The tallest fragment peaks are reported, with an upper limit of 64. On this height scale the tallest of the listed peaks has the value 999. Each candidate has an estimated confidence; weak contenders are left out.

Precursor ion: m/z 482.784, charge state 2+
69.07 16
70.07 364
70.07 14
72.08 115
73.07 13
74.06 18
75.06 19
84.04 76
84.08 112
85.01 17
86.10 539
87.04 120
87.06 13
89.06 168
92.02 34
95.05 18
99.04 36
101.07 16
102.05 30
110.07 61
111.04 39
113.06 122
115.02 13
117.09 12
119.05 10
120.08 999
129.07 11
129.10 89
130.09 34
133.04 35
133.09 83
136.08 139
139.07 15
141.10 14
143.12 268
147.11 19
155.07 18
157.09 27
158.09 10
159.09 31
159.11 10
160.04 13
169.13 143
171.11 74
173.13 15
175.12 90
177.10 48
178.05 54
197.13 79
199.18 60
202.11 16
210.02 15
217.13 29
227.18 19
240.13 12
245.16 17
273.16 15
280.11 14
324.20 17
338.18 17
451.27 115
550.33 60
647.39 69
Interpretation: GIFPVLYR 0.50; alternatively GIFPVIYR 0.50
Ion assignments, assuming the first: y1 = 175.12 | y2 = 338.18 | y3 = 451.27 | y4 = 550.33 | y5 = 647.39 | y5^2 = 324.20 | b2 = 171.11 | y1-NH3 = 158.09 | a2 = 143.12 | internal PV-CO = 169.13 | internal PV = 197.13 | imm(P) = 70.07 | imm(V) = 72.08 | imm(L/I) = 86.10 | imm(F) = 120.08 | imm(Y) = 136.08

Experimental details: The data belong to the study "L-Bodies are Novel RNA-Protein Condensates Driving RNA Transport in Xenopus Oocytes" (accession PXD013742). The origin of the sample is Xenopus laevis. The sample: material: oocyte lysate, cross-linked, size-exclusion void-volume fractions; time: stage II oocyte. The proteins underwent trypsin digestion. MS/MS acquired on Q Exactive.